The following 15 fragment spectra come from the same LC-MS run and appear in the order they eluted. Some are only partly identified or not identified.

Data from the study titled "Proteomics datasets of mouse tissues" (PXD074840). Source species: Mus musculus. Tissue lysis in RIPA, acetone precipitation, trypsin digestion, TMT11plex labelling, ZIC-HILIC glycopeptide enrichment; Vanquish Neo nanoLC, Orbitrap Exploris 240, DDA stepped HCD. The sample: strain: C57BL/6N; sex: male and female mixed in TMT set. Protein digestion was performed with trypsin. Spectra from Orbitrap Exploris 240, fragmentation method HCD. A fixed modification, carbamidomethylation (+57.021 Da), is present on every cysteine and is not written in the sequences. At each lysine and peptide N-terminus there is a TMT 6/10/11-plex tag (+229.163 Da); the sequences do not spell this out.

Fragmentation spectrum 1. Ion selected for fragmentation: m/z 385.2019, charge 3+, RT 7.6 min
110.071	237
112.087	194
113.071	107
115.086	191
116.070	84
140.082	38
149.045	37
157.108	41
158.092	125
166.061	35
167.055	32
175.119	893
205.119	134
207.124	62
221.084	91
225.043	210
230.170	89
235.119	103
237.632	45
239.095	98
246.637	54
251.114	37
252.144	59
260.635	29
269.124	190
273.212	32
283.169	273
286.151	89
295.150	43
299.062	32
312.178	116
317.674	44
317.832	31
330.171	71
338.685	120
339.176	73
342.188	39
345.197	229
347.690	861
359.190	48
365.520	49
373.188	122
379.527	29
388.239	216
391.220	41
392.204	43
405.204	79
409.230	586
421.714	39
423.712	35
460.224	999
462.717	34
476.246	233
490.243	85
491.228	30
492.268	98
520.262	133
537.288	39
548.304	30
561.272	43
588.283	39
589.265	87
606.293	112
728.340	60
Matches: {"DDERPHR": "secure"}
Elemental formula: C44[13C]4H77N16[15N]O16; Precursor error: -0.0 ppm; Bonds covered: 6 of 6; Protein match: Eukaryotic translation initiation factor 3 subunit A (Eif3a, P23116); Residues the ladder does not order: none
Peak assignments:
- 110.071: immonium H
- 112.087: immonium R-NH3
- 157.108: y1-H2O
- 158.092: y1-NH3
- 175.119: y1
- 205.119: y3++
- 207.124: int(PH-CO)
- 230.170: cleaved tag
- 235.119: int(PH)
- 283.169: y4++
- 286.151: int(ER)
- 295.150: y2-NH3
- 312.178: y2
- 338.685: y5-H2O++
- 339.176: y5-NH3++
- 345.197: b1
- 347.690: y5++
- 373.188: b4++
- 379.527: prec-NH3+++
- 391.220: y3-H2O
- 392.204: y3-NH3
- 405.204: y6++
- 409.230: y3
- 421.714: b5++
- 460.224: b2
- 490.243: b6++
- 520.262: int(ERPH)
- 548.304: y4-NH3
- 561.272: a3
- 589.265: b3
- 728.340: b4-NH3

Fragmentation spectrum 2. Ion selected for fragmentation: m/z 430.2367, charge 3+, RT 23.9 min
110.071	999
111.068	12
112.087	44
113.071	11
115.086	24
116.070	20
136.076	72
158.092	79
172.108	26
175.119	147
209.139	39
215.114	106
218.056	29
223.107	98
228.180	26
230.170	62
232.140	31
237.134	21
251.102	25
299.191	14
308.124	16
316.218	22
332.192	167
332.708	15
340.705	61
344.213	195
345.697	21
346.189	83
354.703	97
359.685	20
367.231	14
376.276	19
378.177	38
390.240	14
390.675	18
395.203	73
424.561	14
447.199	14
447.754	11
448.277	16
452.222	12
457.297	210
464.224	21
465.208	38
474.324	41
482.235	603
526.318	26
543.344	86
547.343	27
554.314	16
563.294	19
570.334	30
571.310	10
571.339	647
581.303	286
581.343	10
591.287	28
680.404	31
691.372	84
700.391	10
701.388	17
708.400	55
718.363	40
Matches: {"NLNHVSYGR": "secure"}
Elemental formula: C53[13C]4H90N17[15N]O16; Precursor error: -0.3 ppm; Bonds covered: 8 of 8; Protein match: Glutamate dehydrogenase 1, mitochondrial (Glud1, P26443); Residues the ladder does not order: none
Peak assignments:
- 110.071: immonium H
- 112.087: immonium R-NH3
- 136.076: immonium Y
- 158.092: y1-NH3
- 175.119: y1
- 209.139: int(HV-CO)
- 215.114: y2-NH3
- 223.107: int(SY-CO)
- 230.170: cleaved tag
- 232.140: y2
- 237.134: int(HV)
- 251.102: int(SY)
- 308.124: int(SYG)
- 316.218: a1
- 344.213: b1
- 345.697: b4-H2O++
- 346.189: b4-NH3++
- 354.703: b4++
- 359.685: y6++
- 378.177: y3-NH3
- 395.203: y3
- 424.561: prec-NH3+++
- 447.754: b6++
- 457.297: b2
- 464.224: y4-H2O
- 465.208: y4-NH3
- 482.235: y4
- 543.344: a3
- 554.314: b3-NH3
- 563.294: y5-H2O
- 571.339: b3
- 581.303: y5
- 680.404: a4
- 691.372: b4-NH3
- 708.400: b4
- 718.363: y6

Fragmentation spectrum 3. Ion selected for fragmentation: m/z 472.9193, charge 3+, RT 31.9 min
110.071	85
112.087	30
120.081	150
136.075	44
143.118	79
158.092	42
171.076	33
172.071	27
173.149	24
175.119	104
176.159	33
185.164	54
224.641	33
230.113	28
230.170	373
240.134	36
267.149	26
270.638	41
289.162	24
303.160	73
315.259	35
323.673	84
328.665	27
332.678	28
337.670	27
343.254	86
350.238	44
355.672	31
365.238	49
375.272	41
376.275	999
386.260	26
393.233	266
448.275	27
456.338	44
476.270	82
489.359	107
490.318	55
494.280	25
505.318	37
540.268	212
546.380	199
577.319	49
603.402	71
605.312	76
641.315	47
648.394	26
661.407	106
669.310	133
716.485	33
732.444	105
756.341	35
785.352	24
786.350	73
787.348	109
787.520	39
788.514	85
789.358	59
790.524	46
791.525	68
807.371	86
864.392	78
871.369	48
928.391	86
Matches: {"YM(+15.99)ESDGIK": "secure"}
Elemental formula: C56[13C]8H103N11[15N]2O20S; Precursor error: -0.8 ppm; Bonds covered: 7 of 7; Protein match: Carbamoyl-phosphate synthase [ammonia], mitochondrial (Cps1, Q8C196); Residues the ladder does not order: none
Peak assignments:
- 136.075: immonium Y
- 230.170: cleaved tag
- 365.238: a1
- 376.275: y1
- 393.233: b1
- 476.270: b2-CH4SO
- 489.359: y2
- 540.268: b2
- 546.380: y3
- 605.312: b3-CH4SO
- 641.315: a3
- 661.407: y4
- 669.310: b3
- 756.341: b4
- 807.371: b5-CH4SO
- 864.392: b6-CH4SO
- 871.369: b5
- 928.391: b6

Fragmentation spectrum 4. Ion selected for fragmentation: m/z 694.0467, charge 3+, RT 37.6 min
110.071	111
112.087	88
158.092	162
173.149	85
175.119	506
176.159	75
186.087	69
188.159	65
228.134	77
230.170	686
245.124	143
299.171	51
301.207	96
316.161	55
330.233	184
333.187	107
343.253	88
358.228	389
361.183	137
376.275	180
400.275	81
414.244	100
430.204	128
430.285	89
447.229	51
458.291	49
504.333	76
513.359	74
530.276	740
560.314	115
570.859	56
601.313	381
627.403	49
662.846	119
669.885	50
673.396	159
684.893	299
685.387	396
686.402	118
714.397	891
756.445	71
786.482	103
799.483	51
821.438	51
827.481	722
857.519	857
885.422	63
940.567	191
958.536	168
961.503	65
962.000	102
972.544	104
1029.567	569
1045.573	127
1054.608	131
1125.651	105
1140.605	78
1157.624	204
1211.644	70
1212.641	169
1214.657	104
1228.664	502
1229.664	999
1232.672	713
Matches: {"AVINEPSYKENAMR": "probable"}
Elemental formula: C85[13C]8H152N22[15N]2O27S; Precursor error: -0.3 ppm; Bonds covered: 7 of 13; Protein match: UDP-glucuronosyltransferase 2A3 (Ugt2a3, Q8BWQ1); Residues the ladder does not order: P6-S7, Y8-M13
Peak assignments:
- 112.087: immonium R-NH3
- 158.092: y1-NH3
- 175.119: y1
- 230.170: cleaved tag
- 301.207: b1
- 400.275: b2
- 513.359: b3
- 627.403: b4
- 662.846: y9++
- 756.445: b5
- 1140.605: y7
Probably mixed in: QGDAIIINASR (2+), giving y3 333.187, y4 447.229, b3 530.276, y5 560.314, b4 601.313, y6 673.396, b5 714.397, y7 786.482, b6 827.481, y8 857.519, b7 940.567, y9 972.544, y10 1029.567, b8 1054.608, b9 1125.651

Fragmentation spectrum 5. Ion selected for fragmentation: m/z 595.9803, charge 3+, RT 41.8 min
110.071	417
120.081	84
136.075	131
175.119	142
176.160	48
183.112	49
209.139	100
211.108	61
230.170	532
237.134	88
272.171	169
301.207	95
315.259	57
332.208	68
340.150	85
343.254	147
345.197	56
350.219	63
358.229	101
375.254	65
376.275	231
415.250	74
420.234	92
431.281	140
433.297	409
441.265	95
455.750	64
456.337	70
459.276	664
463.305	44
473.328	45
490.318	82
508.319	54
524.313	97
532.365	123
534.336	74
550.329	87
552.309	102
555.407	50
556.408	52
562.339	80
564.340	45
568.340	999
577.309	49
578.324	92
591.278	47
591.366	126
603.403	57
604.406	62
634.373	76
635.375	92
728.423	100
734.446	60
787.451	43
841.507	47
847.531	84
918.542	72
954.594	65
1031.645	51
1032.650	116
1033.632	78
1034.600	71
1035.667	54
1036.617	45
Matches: {"QMYM(+15.99)SLPQGEK": "outside chance", "QM(+15.99)YMSLPQGEK": "outside chance"}
The doubt is over which residue is modified.
Peak assignments under the best match:
- 136.075: immonium Y
- 230.170: cleaved tag
- 358.229: b1
- 376.275: y1
- 562.339: y3
- 787.451: y5

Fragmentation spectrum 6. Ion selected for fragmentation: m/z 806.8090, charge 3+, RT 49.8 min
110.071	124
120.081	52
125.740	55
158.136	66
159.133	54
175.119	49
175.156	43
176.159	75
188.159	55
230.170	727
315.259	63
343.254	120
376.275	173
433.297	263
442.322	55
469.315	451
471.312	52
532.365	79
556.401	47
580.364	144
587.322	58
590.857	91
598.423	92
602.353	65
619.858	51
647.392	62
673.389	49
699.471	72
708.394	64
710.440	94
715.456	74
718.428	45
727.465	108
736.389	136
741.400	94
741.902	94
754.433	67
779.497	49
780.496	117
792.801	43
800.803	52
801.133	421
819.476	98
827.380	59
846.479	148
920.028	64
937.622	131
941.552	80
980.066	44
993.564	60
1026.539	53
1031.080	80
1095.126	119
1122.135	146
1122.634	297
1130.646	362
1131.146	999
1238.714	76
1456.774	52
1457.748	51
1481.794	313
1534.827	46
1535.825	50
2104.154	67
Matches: {"IVREPWVEQDKFGK": "secure"}
Elemental formula: C104[13C]12H183N24[15N]3O28; Precursor error: +0.5 ppm; Bonds covered: 9 of 13; Protein match: 4-hydroxyphenylpyruvate dioxygenase (Hpd, P49429); Residues the ladder does not order: P5-E8, Q9-D10
Peak assignments:
- 120.081: immonium F
- 230.170: cleaved tag
- 315.259: a1
- 343.254: b1
- 376.275: y1
- 433.297: y2
- 442.322: b2
- 469.315: y4++
- 580.364: y3
- 590.857: y6++
- 598.423: b3
- 619.858: b8++
- 699.471: a4
- 710.440: b4-NH3
- 727.465: b4
- 741.400: b10++
- 741.902: b10++ isotope
- 800.803: prec-H2O+++
- 801.133: prec-NH3+++
- 846.479: y10++
- 920.028: b11++
- 937.622: y4
- 993.564: b12++
- 1238.714: b8
- 1481.794: b10
Probably mixed in: M(+15.99)TDSFTEQADQVTADVGK (3+), giving y3 532.365, y4 647.392, y5 718.428, y6 819.476, b5 827.380

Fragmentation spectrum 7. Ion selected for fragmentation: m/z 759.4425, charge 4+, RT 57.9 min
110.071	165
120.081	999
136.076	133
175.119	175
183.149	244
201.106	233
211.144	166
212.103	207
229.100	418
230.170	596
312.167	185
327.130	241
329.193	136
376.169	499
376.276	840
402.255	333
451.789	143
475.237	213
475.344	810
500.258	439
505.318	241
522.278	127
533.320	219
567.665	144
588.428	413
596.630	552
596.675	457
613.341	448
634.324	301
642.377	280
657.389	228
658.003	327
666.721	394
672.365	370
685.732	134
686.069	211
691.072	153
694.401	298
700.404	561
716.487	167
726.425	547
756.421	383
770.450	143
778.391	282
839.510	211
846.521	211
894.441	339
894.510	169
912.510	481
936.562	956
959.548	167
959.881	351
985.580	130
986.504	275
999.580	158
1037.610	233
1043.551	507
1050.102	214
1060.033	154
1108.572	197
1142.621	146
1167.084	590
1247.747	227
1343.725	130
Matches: {"KSEVYYDKSPLTPILLGNPGR": "secure"}
Elemental formula: C131[13C]12H231N30[15N]3O38; Precursor error: -2.1 ppm; Bonds covered: 14 of 20; Protein match: 11-beta-hydroxysteroid dehydrogenase 1 (Hsd11b1, P50172); Residues the ladder does not order: K1-E3, Y6-D7, P10-L11, G17-N18, P19-G20
Peak assignments:
- 136.076: immonium Y
- 175.119: y1
- 230.170: cleaved tag
- 312.167: y3-NH3
- 329.193: y3
- 402.255: b3++
- 451.789: b4++
- 500.258: y5
- 533.320: b5++
- 567.665: b8+++
- 596.675: b9+++
- 613.341: y6
- 666.721: b11+++
- 672.365: b7++
- 700.404: b12+++
- 726.425: y7
- 770.450: b14+++
- 839.510: y8
- 846.521: y14++
- 894.510: b9++
- 936.562: y9
- 999.580: b11++
- 1037.610: y10
- 1050.102: b12++
- 1247.747: y12
- 1343.725: b7

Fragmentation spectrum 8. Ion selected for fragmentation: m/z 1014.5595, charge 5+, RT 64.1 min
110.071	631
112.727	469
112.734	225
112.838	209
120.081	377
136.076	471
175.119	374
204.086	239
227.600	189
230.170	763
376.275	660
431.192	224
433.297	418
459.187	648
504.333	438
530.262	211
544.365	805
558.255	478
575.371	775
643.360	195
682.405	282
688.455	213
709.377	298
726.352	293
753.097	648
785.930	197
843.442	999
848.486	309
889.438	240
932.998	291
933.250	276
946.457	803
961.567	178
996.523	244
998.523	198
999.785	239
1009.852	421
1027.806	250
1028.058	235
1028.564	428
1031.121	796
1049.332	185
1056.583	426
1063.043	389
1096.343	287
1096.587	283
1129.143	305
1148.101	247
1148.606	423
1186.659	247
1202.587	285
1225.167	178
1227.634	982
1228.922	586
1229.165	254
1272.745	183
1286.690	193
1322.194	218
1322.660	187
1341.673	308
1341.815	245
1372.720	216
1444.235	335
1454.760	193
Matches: {"AYGSYEELAKDPNVEVAYIATQHPQHKPAVLLCLAAGK": "probable"}
Elemental formula: C219[13C]16H371N53[15N]4O64S; Precursor error: -1.1 ppm; Bonds covered: 14 of 37; Protein match: Trans-1,2-dihydrobenzene-1,2-diol dehydrogenase (Dhdh, Q9DBB8); Residues the ladder does not order: A1-K10, P12-V14, V16-A17, Y18-H23, P24-K27, P28-L31
Peak assignments:
- 110.071: immonium H
- 136.076: immonium Y
- 230.170: cleaved tag
- 376.275: y1
- 433.297: y2
- 504.333: y3
- 575.371: y4
- 688.455: y5
- 785.930: b10++
- 843.442: b11++
- 848.486: y6
- 961.567: y7
- 998.523: b14++
- 1031.121: y15++
- 1063.043: b15++
- 1148.101: b17++
- 1148.606: b17++ isotope
- 1341.815: y11

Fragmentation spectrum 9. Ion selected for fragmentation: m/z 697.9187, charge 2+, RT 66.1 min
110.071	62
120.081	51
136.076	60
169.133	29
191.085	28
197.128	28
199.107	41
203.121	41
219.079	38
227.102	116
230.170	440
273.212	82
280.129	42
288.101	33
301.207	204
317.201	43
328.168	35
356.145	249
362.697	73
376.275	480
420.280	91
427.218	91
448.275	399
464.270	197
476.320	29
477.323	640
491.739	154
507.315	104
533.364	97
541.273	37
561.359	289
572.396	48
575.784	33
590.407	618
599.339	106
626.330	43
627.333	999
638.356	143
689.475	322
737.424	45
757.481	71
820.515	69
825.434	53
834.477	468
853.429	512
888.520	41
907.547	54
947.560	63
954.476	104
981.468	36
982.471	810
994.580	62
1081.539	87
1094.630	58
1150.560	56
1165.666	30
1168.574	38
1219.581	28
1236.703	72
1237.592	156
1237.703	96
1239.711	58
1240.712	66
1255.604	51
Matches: {"AFLPVMMK": "secure"}
Elemental formula: C60[13C]8H113N11[15N]2O13S2; Precursor error: -0.2 ppm; Bonds covered: 7 of 7; Protein match: Estradiol 17-beta-dehydrogenase 11 (Hsd17b11, Q9EQ06); Residues the ladder does not order: none
Peak assignments:
- 120.081: immonium F
- 230.170: cleaved tag
- 273.212: a1
- 301.207: b1
- 328.168: int(PVM)
- 376.275: y1
- 420.280: a2
- 448.275: b2
- 507.315: y2
- 533.364: a3
- 561.359: b3
- 638.356: y3
- 737.424: y4
- 757.481: b5
- 834.477: y5
- 888.520: b6
- 947.560: y6
- 1094.630: y7

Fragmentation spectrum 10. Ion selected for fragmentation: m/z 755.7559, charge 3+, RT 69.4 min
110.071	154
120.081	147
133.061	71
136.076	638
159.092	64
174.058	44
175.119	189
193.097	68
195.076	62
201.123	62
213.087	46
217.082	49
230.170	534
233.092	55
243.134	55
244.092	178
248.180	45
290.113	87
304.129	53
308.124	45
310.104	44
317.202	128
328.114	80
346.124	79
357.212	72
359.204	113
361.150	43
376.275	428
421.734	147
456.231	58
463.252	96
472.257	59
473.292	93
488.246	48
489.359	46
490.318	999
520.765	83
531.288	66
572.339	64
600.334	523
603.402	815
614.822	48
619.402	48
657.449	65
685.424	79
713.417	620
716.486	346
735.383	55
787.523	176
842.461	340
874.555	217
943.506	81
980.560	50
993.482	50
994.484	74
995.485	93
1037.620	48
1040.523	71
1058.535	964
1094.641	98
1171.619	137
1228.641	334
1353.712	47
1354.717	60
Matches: {"SPWIETDIGYSALINK": "secure"}
Elemental formula: C99[13C]8H167N21[15N]2O30; Precursor error: +0.0 ppm; Bonds covered: 14 of 15; Protein match: Sulfotransferase 2A1 (Sult2a1, P52843); Residues the ladder does not order: P2-W3
Peak assignments:
- 136.076: immonium Y
- 159.092: immonium W
- 217.082: int(TD)
- 230.170: cleaved tag
- 243.134: int(IE)
- 290.113: int(GYS-H2O)
- 308.124: int(GYS)
- 317.202: b1
- 328.114: int(ETD-H2O)
- 346.124: int(ETD)
- 376.275: y1
- 473.292: y2-NH3
- 490.318: y2
- 572.339: a3
- 600.334: b3
- 603.402: y3
- 685.424: a4
- 713.417: b4
- 716.486: y4
- 787.523: y5
- 842.461: b5
- 874.555: y6
- 943.506: b6
- 1037.620: y7
- 1040.523: b7-H2O
- 1058.535: b7
- 1094.641: y8
- 1171.619: b8
- 1228.641: b9

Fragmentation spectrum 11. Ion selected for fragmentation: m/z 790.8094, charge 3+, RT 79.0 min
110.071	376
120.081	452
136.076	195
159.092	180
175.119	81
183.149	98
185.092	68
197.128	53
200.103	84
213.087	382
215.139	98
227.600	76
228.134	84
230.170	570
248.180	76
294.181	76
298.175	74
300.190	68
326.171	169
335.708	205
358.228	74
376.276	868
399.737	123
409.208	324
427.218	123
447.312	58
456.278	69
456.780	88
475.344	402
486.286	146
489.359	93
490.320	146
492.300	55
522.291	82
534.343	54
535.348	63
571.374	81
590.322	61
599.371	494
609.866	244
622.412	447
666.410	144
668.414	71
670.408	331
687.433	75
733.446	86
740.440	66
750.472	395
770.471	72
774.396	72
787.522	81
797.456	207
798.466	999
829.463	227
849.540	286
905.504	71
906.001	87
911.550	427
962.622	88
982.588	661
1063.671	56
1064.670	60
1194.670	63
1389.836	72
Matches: {"QAGLAQIAPDLTLVQFVK": "secure"}
Elemental formula: C104[13C]8H186N24[15N]2O29; Precursor error: -1.0 ppm; Bonds covered: 15 of 17; Protein match: Solute carrier organic anion transporter family member 2B1 (Slco2b1, Q8BXB6); Residues the ladder does not order: A2-G3, P9-D10
Peak assignments:
- 120.081: immonium F
- 185.092: int(PD-CO)
- 197.128: int(LT-H2O)
- 200.103: int(AQ)
- 213.087: int(PD)
- 215.139: int(LT)
- 228.134: int(VQ)
- 230.170: cleaved tag
- 326.171: int(PDL)
- 358.228: b1
- 376.276: y1
- 427.218: int(PDLT)
- 475.344: y2
- 486.286: b3
- 571.374: a4
- 599.371: b4
- 622.412: y3
- 670.408: b5
- 733.446: y4-NH3
- 750.472: y4
- 770.471: a6
- 798.466: b6
- 849.540: y5
- 911.550: b7
- 962.622: y6
- 982.588: b8
- 1063.671: y7
- 1064.670: y7 isotope
- 1194.670: b10

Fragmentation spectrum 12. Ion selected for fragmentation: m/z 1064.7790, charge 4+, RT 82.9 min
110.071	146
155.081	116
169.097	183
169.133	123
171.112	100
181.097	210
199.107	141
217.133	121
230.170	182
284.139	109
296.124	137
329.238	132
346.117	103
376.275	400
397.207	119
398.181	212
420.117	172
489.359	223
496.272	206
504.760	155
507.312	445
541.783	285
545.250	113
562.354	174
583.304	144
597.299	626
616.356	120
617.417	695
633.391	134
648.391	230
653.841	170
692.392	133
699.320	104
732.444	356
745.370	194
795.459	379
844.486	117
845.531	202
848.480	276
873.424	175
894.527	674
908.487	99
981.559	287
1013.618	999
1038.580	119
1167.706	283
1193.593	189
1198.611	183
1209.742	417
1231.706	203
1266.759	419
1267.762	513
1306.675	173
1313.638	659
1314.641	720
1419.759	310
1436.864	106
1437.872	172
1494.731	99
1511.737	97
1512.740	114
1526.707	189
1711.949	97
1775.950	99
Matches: {"LFVTHGGMNSVMEAVHHGVPMVGIPFFFDQPENMVR": "uncertain"}
Peak assignments:
- 110.071: immonium H
- 230.170: cleaved tag
- 745.370: y6
- 873.424: y7
- 1526.707: y12

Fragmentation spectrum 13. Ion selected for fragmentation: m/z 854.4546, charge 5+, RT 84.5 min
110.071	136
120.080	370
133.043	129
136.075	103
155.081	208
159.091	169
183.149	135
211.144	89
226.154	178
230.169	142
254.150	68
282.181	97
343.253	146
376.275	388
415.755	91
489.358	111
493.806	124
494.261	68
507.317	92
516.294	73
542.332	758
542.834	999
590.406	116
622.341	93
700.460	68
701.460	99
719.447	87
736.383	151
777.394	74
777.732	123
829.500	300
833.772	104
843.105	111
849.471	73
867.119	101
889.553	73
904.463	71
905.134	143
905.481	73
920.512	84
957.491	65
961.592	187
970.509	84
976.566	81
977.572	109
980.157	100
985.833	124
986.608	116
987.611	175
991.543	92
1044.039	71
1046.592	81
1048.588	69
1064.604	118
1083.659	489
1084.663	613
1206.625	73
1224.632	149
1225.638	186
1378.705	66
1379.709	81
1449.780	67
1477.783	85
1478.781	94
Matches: {"SKDFRDYLMSTHFWGPVANWGLPIAAINDMK": "probable"}
Elemental formula: C189[13C]12H302N45[15N]3O50S2; Precursor error: +1.1 ppm; Bonds covered: 11 of 30; Protein match: Mitochondrial pyruvate carrier 1 (Mpc1, P63030); Residues the ladder does not order: S1-H12, W14-G15, P16-N19, W20-I24
Peak assignments:
- 110.071: immonium H
- 120.080: immonium F
- 136.075: immonium Y
- 159.091: immonium W
- 230.169: cleaved tag
- 254.150: int(GPV)
- 282.181: int(PIA)
- 376.275: y1
- 507.317: y2
- 622.341: y3
- 736.383: y4
- 777.394: b15+++
- 777.732: b15+++ isotope
- 849.471: y5
- 904.463: b19+++
- 920.512: y6
- 970.509: b12++
- 991.543: y7
- 1044.039: b13++
- 1224.632: y20-H2O++
Probably mixed in: IPFLEFSCPGVPPGLETLK (3+), giving y2 489.358, y3 590.406, b4 700.460, y4 719.447, b5 829.500, y6 889.553, b6 976.566, y7 986.608, y8 1083.659

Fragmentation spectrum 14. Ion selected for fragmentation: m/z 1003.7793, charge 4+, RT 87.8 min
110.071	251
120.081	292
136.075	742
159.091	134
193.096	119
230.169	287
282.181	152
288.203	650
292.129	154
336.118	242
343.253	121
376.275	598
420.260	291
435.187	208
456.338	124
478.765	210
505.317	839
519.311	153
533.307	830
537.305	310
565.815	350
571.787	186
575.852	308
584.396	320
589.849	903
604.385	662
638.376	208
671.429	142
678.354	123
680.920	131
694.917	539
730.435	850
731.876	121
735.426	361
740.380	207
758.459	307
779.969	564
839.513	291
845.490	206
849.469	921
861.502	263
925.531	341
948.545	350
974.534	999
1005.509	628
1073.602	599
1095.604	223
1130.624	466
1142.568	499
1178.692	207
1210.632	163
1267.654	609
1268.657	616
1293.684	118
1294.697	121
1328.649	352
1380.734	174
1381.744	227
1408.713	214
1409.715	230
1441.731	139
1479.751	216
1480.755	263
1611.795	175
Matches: {"DKHPELPLAVYQVSGEFAMLWHGAQAGAFDLR": "probable"}
Elemental formula: C179[13C]8H281N45[15N]2O49S; Precursor error: +0.2 ppm; Bonds covered: 15 of 31; Protein match: Delta-aminolevulinic acid dehydratase (Alad, P10518); Residues the ladder does not order: D1-H3, P4-E5, V13-M19, G23-A26, G27-D30, L31-R32
Peak assignments:
- 110.071: immonium H
- 120.081: immonium F
- 136.075: immonium Y
- 159.091: immonium W
- 230.169: cleaved tag
- 282.181: int(PLA)
- 288.203: y2
- 292.129: int(YQ)
- 420.260: b3++
- 533.307: b5++
- 571.787: y11++
- 589.849: b6++
- 638.376: b7++
- 678.354: y6
- 694.917: b8++
- 730.435: b9++
- 779.969: b10++
- 839.513: b3
- 861.502: b11++
- 925.531: b12++
- 1005.509: y10
- 1142.568: y11
- 1178.692: b6
- 1328.649: y12
- 1408.713: y26-H2O++
- 1441.731: y13

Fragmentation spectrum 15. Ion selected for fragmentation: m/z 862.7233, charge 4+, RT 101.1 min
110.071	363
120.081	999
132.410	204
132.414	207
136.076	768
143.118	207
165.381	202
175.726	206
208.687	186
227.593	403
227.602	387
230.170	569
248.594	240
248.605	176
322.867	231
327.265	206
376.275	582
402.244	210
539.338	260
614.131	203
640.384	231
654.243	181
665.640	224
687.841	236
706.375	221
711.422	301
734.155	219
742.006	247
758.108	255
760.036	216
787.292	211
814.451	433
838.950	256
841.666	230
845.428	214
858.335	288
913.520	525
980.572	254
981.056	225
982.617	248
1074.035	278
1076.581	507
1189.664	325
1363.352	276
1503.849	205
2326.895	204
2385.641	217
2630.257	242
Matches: {"LDELGGVYLQFEEGLELTALFVAATYK": "probable"}
Elemental formula: C156[13C]8H253N31[15N]2O47; Precursor error: +0.3 ppm; Bonds covered: 8 of 26; Protein match: Dolichyl-diphosphooligosaccharide--protein glycosyltransferase subunit 2 (Rpn2, Q9DBG6); Residues the ladder does not order: L1-G6, Q10-A23
Peak assignments:
- 120.081: immonium F
- 136.076: immonium Y
- 230.170: cleaved tag
- 376.275: y1
- 539.338: y2
- 640.384: y3
- 711.422: y4
- 814.451: b6
- 913.520: b7
- 1076.581: b8
- 1189.664: b9